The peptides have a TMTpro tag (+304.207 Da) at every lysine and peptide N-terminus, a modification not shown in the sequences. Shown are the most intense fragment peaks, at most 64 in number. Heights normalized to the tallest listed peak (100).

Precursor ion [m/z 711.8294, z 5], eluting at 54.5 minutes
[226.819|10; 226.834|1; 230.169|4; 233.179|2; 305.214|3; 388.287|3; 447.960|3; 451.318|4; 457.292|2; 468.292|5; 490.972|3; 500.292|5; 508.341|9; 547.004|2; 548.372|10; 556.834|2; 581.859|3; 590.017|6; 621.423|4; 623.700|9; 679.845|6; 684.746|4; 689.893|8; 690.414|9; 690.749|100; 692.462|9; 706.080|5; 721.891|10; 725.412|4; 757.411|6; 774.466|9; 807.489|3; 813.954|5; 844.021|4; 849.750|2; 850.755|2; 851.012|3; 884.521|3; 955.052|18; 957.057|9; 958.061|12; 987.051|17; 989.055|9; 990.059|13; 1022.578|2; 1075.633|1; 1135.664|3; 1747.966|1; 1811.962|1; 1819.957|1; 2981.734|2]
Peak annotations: y1 = 451.318 | y2 = 548.372 | y4 = 774.466 | y10^2 = 844.021 | b4^3 = 447.960 | b5^3 = 490.972 | b7^3 = 547.004 | b8^2 = 884.521 | b8^3 = 590.017 | b9^3 = 623.700 | b12^2 = 1075.633 | intact tag = 305.214
Suggested sequence: KKGDEPAETPLAQAKPEPK
Reliability: fairly high
PTMs: only the fixed ones | Molecular formula: C129[13C]35H273N29[15N]10O45 | Monoisotopic mass: 3554.1150 Da | Mass error: -1.2 ppm | Bonds covered: 9 of 18 | Protein match: PilZ domain-containing protein (Bd0378, Q6MQT2) | Protein positions: 154-172 | Order not fixed by the main ion series: K1-D4, P6-A7, P10-A12, Q13-K15, P16-E17
Probably mixed in: M[Oxidation]KDLNTDALGK, charge 3, m/z 712.08; its peaks: y2 = 508.341 | y3 = 621.423 | y4 = 692.462 | y5 = 807.489 | y7 = 1022.578 | y8 = 1135.664

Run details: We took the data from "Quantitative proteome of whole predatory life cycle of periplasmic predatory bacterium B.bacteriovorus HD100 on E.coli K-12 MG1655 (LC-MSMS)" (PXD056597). Sample organism: Bdellovibrio bacteriovorus HD100. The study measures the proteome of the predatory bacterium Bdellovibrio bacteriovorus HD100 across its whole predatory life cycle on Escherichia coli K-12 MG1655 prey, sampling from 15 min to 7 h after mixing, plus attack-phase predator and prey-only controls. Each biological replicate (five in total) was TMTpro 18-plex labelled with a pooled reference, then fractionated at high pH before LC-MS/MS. Sample conditions: strain: HD100 and K-12 MG1655; material: cell pellet; genotype: wild type; medium: Ca/HEPES buffer. The proteins had been digested by trypsin. Measurements were performed with Orbitrap Fusion Lumos as the instrument.